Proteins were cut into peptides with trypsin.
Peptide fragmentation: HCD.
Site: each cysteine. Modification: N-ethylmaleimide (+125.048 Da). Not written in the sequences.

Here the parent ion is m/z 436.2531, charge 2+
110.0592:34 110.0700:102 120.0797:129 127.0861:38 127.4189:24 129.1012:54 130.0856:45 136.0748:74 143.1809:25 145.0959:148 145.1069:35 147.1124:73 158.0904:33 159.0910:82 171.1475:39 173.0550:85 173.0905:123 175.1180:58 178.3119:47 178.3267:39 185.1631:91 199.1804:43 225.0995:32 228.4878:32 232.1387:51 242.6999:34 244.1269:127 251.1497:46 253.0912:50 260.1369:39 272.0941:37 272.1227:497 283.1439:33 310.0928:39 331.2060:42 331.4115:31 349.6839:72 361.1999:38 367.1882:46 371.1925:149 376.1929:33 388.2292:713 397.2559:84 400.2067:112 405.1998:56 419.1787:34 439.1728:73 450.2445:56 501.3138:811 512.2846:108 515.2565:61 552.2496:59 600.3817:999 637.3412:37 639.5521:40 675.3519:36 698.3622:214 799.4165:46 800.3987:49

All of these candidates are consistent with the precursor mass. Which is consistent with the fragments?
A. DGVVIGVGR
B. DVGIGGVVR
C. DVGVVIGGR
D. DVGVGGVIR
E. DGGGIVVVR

DGVVIGVGR (A). Series b and y, matched ions: 9 for A, 3 for B, 6 for C, 5 for D and 2 for E.

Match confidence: 0.99
Fragment matches: 600.3817 y6, 501.3138 y5, 388.2292 y4, 272.1227 b3, 371.1925 b4, 244.1269 a3, 173.0550 b2, 175.1180 y1, 232.1387 y2, 331.2060 y3, 158.0904 y1-NH3